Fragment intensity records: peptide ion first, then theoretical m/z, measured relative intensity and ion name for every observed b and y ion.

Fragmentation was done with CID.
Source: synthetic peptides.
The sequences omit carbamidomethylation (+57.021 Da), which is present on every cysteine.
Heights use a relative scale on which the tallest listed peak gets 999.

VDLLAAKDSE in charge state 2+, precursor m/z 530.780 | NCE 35
215.10 70 b2
235.09 30 y2
328.19 280 b3
350.12 20 y3
413.74 220 b8^2+
423.73 120 y8^2+
441.27 240 b4
457.25 30 b9^2+
478.21 200 y4
512.31 300 b5
549.25 519 y5
583.34 120 b6
620.29 999 y6
711.44 30 b7
733.37 330 y7
826.47 70 b8
846.46 220 y8
913.50 140 b9
961.48 30 y9

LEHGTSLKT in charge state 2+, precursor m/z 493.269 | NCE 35
243.13 90 b2
248.16 80 y2
313.15 30 b6^2+
361.24 10 y3
372.21 999 y7^2+
380.19 170 b3
433.74 959 b8^2+
437.21 90 b4
448.28 40 y4
538.26 40 b5
549.32 40 y5
606.35 250 y6
625.29 80 b6
738.38 569 b7
743.40 270 y7
866.47 80 b8
872.45 10 y8

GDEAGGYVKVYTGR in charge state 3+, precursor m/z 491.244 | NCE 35
173.06 70 b2
175.12 30 y1
232.14 20 y2
248.63 20 y4^2+
298.16 10 y5^2+
302.10 50 b3
333.19 100 y3
362.21 30 y6^2+
373.14 90 b4
411.75 40 y7^2+
430.16 40 b5
439.21 50 b9^2+
487.18 10 b6
496.25 60 y4
521.79 70 y9^2+
550.30 699 y10^2+
570.27 60 b11^2+
585.82 400 y11^2+
595.32 70 y5
620.80 20 b12^2+
650.24 999 b7
749.31 30 b8
877.41 20 b9
976.47 20 b10

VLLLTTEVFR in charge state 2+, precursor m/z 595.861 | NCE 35
175.12 20 y1
213.16 250 b2
322.19 170 y2
326.24 380 b3
421.26 150 y3
433.24 10 y7^2+
439.33 300 b4
489.78 270 y8^2+
540.38 160 b5
546.33 50 y9^2+
550.30 200 y4
641.42 70 b6
651.35 420 y5
752.39 999 y6
770.47 80 b7
865.48 579 y7
869.53 130 b8
978.56 779 y8
1016.60 70 b9
1091.65 10 y9

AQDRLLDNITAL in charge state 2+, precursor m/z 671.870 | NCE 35
203.14 23 y2
304.19 136 y3
417.27 34 y4
514.81 45 y9^2+
520.28 125 b9^2+
531.31 45 y5
570.80 659 b10^2+
572.32 23 y10^2+
584.32 79 b5
606.32 999 b11^2+
646.34 91 y6
697.40 170 b6
759.42 23 y7
812.43 102 b7
926.47 91 b8
1028.61 23 y9
1039.55 590 b9
1140.60 227 b10
1143.64 23 y10
1211.64 23 b11

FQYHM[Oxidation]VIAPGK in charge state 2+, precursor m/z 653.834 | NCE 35
204.13 51 y2
276.13 179 b2
292.69 51 y6^2+
301.19 589 y3
372.22 384 y4
439.20 51 b3
468.23 51 b7^2+
485.31 102 y5
516.27 256 y9^2+
576.26 77 b4
580.78 77 b10^2+
584.38 77 y6
723.29 51 b5
731.41 179 y7
822.36 154 b6
868.47 230 y8
935.44 461 b7
1006.48 999 b8
1031.53 307 y9
1103.53 51 b9
1159.59 26 y10
1160.56 51 b10

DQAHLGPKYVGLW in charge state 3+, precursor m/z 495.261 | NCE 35
205.10 120 y1
555.29 20 b10^2+
583.80 20 b11^2+
620.85 20 y11^2+
622.29 20 b6
640.34 999 b12^2+

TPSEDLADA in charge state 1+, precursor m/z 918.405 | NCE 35
415.18 30 b4
530.21 90 b5
633.27 30 y6
643.29 140 b6
714.33 260 b7
720.30 20 y7
817.36 30 y8
829.36 999 b8

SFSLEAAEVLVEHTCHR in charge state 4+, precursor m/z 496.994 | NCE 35
235.11 100 b2
236.61 20 y3^2+
322.14 10 b3
351.17 40 y8^3+
355.66 10 y5^2+
384.20 90 y9^3+
420.18 60 y6^2+
427.21 30 y10^3+
450.89 60 y11^3+
469.72 240 y7^2+
472.21 30 y3
474.57 40 y12^3+
517.58 20 y13^3+
526.26 410 y8^2+
555.28 50 y14^3+
564.27 30 b5
575.79 150 y9^2+
584.29 999 y15^3+
633.31 30 y16^3+
635.30 50 b6
640.31 180 y10^2+
675.83 60 y11^2+
706.34 20 b7
711.35 80 y12^2+
775.87 230 y13^2+
835.38 50 b8
934.45 20 b9

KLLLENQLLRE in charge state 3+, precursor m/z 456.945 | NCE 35
148.06 30 y1
209.13 10 y3^2+
242.19 30 b2
265.67 70 y4^2+
299.20 20 b5^2+
304.16 240 y2
329.70 40 y5^2+
355.27 130 b3
356.22 90 b6^2+
386.72 140 y6^2+
417.25 999 y3
420.25 659 b7^2+
468.35 310 b4
476.79 350 b8^2+
507.78 60 y8^2+
530.33 599 y4
533.34 40 b9^2+
564.32 30 y9^2+
597.40 170 b5
611.39 160 b10^2+
620.87 20 y10^2+
658.39 40 y5
711.44 80 b6
772.43 10 y6
839.50 170 b7

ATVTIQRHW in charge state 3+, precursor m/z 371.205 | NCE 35
173.09 90 b2
205.10 10 y1
313.66 20 y4^2+
420.73 170 y6^2+
454.26 10 b8^2+
470.26 999 y7^2+
520.79 110 y8^2+

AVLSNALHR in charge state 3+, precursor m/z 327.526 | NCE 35
171.11 72 b2
349.19 72 y6^2+
405.73 999 y7^2+
455.27 14 y8^2+

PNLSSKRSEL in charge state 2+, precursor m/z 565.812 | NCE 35
212.10 599 b2
325.19 257 b3
348.18 29 y3
392.23 29 b7^2+
403.72 114 y7^2+
412.22 100 b4
435.74 71 b8^2+
460.26 271 y8^2+
499.25 57 b5
500.26 999 b9^2+
504.28 200 y4
517.29 685 y9^2+
627.35 86 b6
632.37 185 y5
719.40 485 y6
783.45 71 b7
806.44 942 y7
919.52 757 y8
1033.56 86 y9